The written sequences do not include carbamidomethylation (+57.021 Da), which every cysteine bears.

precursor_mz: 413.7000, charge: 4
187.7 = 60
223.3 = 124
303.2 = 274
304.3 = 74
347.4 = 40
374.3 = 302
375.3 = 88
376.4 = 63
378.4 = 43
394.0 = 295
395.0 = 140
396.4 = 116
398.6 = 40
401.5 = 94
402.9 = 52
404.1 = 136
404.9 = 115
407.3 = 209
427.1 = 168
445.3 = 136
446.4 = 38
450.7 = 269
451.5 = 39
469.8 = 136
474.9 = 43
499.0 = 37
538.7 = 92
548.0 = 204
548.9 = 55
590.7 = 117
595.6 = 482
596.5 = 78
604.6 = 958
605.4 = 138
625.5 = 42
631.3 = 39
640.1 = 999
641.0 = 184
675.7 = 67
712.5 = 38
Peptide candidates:
1. DETGHGSHVSSIAAGAR [90%]
Mods: none; Molecular formula: C66H106N24O26; Protein match: Uncharacterized protein AIR3L5-1 (AIR3L5-1, D8SR27); Taxon: Selaginella moellendorffii; Order taken from the database: D1-G4, H5-I12, G15-R17
Annotation: 640.1 (b13++), 604.6 (b12++), 595.6 (b12-H2O++), 374.3 (y4), 303.2 (y3), 450.7 (b14+++), 548.0 (b11++ or y12-H2O++), 427.1 (b13+++ or y5-H2O), 445.3 (y5), 223.3 (y5++), 538.7 (b11-H2O++), 375.3 (y4 13C), 187.7 (y4++), 625.5 (y13++), 446.4 (y5 13C)

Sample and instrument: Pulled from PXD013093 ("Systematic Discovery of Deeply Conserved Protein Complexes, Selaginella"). Organism(s): Selaginella moellendorffii. Sample conditions: run type: fraction series; material: green tissue; extract: native protein extract, size exclusion chromatography; fraction: SEC fraction 30. enzyme=trypsin. Instrument = Orbitrap Fusion Lumos. Fragment masses are of low resolution, good to about 0.5 m/z.